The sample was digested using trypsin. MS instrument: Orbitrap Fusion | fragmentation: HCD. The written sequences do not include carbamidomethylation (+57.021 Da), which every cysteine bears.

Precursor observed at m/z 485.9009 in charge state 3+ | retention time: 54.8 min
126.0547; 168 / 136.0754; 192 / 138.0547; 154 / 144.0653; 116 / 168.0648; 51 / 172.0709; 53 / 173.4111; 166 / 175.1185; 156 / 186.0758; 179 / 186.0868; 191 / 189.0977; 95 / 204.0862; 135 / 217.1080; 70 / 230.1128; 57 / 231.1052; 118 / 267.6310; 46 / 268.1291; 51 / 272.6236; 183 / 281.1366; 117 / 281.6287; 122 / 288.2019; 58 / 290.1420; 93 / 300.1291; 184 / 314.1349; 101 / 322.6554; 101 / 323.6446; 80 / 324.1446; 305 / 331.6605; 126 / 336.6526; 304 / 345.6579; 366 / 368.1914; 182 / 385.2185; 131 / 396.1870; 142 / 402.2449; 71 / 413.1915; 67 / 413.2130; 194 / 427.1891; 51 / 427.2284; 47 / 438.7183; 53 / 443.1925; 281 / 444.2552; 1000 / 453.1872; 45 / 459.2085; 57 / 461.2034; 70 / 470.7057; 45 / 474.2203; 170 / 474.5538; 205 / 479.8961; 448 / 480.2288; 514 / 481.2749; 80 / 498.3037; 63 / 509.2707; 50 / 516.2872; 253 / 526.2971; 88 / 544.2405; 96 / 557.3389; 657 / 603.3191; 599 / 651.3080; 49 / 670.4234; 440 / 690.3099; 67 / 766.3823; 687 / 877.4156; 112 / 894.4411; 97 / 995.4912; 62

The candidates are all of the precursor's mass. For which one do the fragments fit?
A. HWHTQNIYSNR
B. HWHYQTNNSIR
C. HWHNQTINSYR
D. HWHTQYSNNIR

D, which is HWHTQYSNNIR. The b and y ions that match come to 10 for A, 8 for B, 5 for C and 16 for D.

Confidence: confident
Fragment matches:
766.3823: y6
603.3191: y5
480.2288: precursor-NH3^3+
479.8961: precursor-H2O^3+
345.6579: b5^2+
324.1446: b2
336.6526: b5-H2O^2+
443.1925: b3-H2O
516.2872: y4
136.0754: immonium Y
272.6236: b4-H2O^2+
175.1185: y1
385.2185: y3-NH3
281.6287: b4^2+
231.1052: b3^2+
877.4156: y7-NH3
894.4411: y7
544.2405: b4-H2O
402.2449: y3
461.2034: b3
690.3099: b5
995.4912: y8
288.2019: y2
230.1128: int(TQ)
438.7183: y7-H2O^2+
427.1891: b6^2+
651.3080: y10-NH3^2+
470.7057: b7^2+